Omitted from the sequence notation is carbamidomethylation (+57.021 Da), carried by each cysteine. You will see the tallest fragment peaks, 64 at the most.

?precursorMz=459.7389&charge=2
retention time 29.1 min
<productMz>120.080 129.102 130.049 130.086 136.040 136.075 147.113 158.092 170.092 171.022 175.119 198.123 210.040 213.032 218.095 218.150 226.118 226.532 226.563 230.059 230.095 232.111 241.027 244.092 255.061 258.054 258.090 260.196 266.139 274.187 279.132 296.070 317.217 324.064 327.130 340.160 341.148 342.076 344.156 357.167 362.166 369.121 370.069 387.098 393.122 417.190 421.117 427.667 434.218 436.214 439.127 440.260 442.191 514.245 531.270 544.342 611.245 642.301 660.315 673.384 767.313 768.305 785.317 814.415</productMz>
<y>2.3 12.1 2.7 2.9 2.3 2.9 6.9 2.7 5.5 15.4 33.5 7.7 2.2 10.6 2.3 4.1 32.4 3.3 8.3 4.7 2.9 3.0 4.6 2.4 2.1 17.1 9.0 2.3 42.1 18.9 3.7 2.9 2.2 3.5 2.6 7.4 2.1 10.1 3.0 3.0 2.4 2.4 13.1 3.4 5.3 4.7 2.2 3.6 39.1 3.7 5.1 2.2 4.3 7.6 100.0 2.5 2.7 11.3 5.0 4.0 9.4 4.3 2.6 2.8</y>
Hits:
* NMENIVAK (prob. 0.90)
Modified residues: none | Elemental formula: C38H67N11O13S | Calculated mass: 917.4641 Da | Precursor error: -0.9 ppm | Bonds covered: 5 of 7 | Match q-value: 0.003 | Protein: ATP-binding protein (Ferpe_1580, H9UDQ1) | Location: 271-278 | Taxon: Fervidobacterium pennivorans | Observed mass: 917.463 Da | Order not shown by the fragments: N1-M2, N4-I5
Labelled peaks: y1-H2O at 129.102 | y1 at 147.113 | y2 at 218.150 | y6 at 673.384 | y1-NH3 at 130.086 | y5 at 544.342 | a2 at 218.095 | y3 at 317.217

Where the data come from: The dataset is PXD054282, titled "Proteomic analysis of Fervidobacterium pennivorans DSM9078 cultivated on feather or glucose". The origin of the sample is Fervidobacterium pennivorans DSM 9078. Sample conditions: strain: DSM 9078; genome: CP003260. Protein digestion was performed with trypsin. MS instrument: Orbitrap Exploris 480.